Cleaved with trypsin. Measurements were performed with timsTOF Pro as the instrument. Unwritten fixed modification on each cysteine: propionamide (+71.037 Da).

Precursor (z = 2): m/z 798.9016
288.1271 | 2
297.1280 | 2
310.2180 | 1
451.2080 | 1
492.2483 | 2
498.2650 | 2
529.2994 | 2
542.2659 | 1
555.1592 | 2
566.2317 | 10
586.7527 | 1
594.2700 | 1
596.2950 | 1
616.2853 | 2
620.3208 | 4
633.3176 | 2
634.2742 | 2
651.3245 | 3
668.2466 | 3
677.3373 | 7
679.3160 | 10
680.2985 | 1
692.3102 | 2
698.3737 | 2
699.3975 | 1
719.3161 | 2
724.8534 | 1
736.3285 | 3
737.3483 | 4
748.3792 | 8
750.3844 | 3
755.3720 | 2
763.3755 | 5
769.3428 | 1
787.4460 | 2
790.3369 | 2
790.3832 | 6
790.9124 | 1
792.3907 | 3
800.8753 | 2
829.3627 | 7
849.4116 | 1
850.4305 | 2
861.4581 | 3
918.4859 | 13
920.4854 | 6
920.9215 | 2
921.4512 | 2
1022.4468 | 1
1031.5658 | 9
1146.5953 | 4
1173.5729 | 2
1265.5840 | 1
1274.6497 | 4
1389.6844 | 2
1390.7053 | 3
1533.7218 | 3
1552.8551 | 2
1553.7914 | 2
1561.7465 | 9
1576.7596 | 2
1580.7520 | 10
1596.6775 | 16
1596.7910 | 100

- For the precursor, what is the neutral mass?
  In daltons, 1595.789, from (m/z − 1.00728) × 2.

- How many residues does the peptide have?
  Number of residues: 15.

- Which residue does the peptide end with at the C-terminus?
  Arginine, symbol R.

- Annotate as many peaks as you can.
  620.32 y5, 677.34 y6, 748.38 y7, 861.46 y8, 918.49 y9, 1031.57 y10, 1146.60 y11, 1274.65 y12, 763.38 y14(2+), 451.21 b4, 566.23 b5, 679.32 b6, 736.33 b7, 849.41 b8, 719.32 b7-NH3, 651.32 a6, 790.38 precursor-NH3(2+), 1596.79 precursor

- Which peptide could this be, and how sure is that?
    AHNQDLGLAGSCLAR (99%)

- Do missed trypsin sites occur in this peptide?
  It has none.

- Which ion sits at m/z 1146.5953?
  That's y11 at m/z 1146.5953, in other words the last 11 residues (DLGLAGSCLAR), charge 1+.